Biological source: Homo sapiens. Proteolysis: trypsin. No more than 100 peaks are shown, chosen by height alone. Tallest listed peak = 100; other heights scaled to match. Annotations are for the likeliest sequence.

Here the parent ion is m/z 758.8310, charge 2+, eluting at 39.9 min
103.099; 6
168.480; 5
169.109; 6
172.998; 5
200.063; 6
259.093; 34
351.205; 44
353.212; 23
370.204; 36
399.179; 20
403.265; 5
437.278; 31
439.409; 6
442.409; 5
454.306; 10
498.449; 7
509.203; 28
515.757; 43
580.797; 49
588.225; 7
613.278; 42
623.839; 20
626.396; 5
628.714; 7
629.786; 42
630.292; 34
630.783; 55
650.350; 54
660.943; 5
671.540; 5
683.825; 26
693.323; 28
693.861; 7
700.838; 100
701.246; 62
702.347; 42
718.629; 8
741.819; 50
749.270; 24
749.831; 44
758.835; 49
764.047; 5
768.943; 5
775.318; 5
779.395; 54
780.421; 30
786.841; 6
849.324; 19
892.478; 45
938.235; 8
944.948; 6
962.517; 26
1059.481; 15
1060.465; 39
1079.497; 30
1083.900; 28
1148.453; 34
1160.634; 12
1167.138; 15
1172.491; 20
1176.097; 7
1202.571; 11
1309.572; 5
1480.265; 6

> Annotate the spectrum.
ion	m/z
y3 +GFK	351.205
y6 +DLA	650.350
y7 +E	779.395
y8 +L	892.478
y9 +S[Phospho]	1059.481
y11^2 +AQ	629.786
b2 +EE	259.093
y11-H3PO4^2	580.797
b10-H2O	1148.453
p-H2O^2	749.831
p^2	758.835
y11^2 isotope	630.292

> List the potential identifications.
EEAQS[Phospho]LEDLAGFK
Confidence: 99%